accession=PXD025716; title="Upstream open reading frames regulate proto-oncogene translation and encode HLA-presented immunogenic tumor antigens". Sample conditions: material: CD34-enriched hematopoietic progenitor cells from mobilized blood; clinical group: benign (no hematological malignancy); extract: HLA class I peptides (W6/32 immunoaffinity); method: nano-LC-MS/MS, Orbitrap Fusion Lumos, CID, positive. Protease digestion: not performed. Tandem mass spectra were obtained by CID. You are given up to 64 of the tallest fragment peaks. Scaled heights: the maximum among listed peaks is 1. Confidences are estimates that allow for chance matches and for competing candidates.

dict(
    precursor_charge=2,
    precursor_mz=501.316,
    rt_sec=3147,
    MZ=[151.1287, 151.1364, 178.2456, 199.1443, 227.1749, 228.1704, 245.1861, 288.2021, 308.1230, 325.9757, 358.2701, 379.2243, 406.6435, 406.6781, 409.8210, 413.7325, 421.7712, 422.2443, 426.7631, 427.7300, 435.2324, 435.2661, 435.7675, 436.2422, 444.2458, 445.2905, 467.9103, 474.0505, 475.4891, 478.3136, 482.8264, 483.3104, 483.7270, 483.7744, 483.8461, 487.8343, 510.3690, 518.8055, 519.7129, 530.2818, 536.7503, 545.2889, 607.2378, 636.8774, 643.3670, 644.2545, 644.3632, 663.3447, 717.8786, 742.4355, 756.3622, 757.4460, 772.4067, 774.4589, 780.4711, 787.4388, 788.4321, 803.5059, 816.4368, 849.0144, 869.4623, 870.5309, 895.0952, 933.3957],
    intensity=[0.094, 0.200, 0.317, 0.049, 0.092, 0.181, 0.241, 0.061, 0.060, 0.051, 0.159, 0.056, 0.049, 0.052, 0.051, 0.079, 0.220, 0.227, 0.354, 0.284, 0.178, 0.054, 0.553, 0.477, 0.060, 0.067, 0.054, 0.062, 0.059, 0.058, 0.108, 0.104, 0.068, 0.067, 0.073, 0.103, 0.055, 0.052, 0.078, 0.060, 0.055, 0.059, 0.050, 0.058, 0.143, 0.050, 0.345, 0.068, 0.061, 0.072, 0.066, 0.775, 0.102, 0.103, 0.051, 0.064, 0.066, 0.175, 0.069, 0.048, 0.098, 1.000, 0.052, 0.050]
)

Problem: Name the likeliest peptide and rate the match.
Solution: VKTDTVLIL 98%

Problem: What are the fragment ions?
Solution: y2-H2O = 227.1749, b2 = 228.1704, y2 = 245.1861, y3 = 358.2701, b7(2+) = 379.2243, b8-H2O(2+) = 426.7631, b8(2+) = 435.7675, b4 = 444.2458, b5 = 545.2889, b6 = 644.3632, b7 = 757.4460, y7 = 774.4589, b8 = 870.5309

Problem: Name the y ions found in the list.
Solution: y2, y3 and y7.

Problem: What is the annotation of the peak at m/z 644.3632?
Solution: It is b6 at m/z 644.3632: the first 6 residues (VKTDTV), charge 1+.

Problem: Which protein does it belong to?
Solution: Calcyclin-binding protein (CACYBP, Q9HB71), residues 145 to 153.